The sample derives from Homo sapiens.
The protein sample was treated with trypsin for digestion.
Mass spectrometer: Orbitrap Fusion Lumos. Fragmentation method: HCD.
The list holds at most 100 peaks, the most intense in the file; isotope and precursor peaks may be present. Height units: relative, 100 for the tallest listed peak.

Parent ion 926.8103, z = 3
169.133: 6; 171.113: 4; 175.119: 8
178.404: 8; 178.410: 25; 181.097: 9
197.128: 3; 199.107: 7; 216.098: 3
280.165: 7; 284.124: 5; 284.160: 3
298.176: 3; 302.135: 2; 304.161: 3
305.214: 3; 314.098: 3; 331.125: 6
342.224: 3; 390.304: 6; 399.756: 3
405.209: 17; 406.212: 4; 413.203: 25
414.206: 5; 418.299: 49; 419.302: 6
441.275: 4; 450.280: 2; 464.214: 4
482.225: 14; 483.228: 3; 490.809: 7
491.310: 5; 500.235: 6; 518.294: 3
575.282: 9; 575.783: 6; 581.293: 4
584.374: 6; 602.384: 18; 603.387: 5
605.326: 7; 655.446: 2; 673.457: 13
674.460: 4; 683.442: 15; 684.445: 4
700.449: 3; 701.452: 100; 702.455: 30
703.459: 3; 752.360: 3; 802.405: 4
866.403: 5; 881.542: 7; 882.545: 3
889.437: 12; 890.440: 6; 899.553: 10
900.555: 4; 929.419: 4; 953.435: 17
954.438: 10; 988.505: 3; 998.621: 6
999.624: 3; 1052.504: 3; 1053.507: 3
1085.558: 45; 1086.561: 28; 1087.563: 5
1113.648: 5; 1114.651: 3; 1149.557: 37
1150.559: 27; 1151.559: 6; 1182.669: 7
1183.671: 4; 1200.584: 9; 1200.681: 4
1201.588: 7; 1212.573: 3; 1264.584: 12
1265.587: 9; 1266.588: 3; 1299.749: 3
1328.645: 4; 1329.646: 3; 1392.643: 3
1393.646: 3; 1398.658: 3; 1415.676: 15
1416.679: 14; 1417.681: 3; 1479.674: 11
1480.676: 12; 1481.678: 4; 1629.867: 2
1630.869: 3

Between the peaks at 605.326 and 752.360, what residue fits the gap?
A residue mass of 147.035, that of methionine (M) with oxidation, matches the observed gap of 147.034.

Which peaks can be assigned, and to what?
y1	175.119
y2	304.161
y3	405.209
y4	518.294
y5	605.326
y6	752.360
y7	866.403
y8	953.435
y9	1052.504
y10	1149.557
y10++	575.282
y11	1264.584
y12	1392.643
y13	1479.674
b1	418.299
b3	602.384
b4	701.452
b6	899.553
b7	998.621
b8	1113.648
b9	1200.681
b10	1299.749
b13	1629.867
y7-CH4SO	802.405
y8-CH4SO	889.437
y9-CH4SO	988.505
y10-CH4SO	1085.558
y11-CH4SO	1200.584
y12-CH4SO	1328.645
y13-CH4SO	1415.676
b3-H2O	584.374
b4-H2O	683.442
b6-H2O	881.542
b9-H2O	1182.669
a1	390.304
a4	673.457
internal VP-CO	169.133
internal PT-CO	171.113
internal PT-H2O	181.097
internal VP	197.128
internal PT	199.107
internal SQ	216.098
internal VPT-H2O	280.165
internal VDS-H2O	284.124
internal PSV	284.160
internal VPT	298.176
internal VDS	302.135
internal SQD	331.125
internal PTVD	413.203
internal PTVDS	500.235
whole tag	305.214
y3 iso1	406.212
internal PTVD iso1	414.206
b1 iso1	419.302
y10++ iso1	575.783
b3 iso1	603.387
a4 iso1	674.460
b4-H2O iso1	684.445
b4 iso1	702.455
b4 iso2	703.459
b6-H2O iso1	882.545
y8-CH4SO iso1	890.440
b6 iso1	900.555
y8 iso1	954.438
b7 iso1	999.624
y9 iso1	1053.507
y10-CH4SO iso1	1086.561
y10-CH4SO iso2	1087.563
b8 iso1	1114.651
y10 iso1	1150.559
y10 iso2	1151.559
b9-H2O iso1	1183.671
y11-CH4SO iso1	1201.588
y11 iso1	1265.587
y11 iso2	1266.588
y12-CH4SO iso1	1329.646
y12 iso1	1393.646
y13-CH4SO iso1	1416.679
y13-CH4SO iso2	1417.681
y13 iso1	1480.676
y13 iso2	1481.678
b13 iso1	1630.869

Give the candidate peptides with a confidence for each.
(+304.21)-LPSVPTVDSVSQDPVSNM(+15.99)SITER, probability 99%

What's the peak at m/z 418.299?
m/z 418.299 represents b1, namely the first residue (L), charge 1+.

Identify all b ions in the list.
b1, b3, b4, b6, b7, b8, b9, b10 and b13.

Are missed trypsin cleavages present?
No missed sites.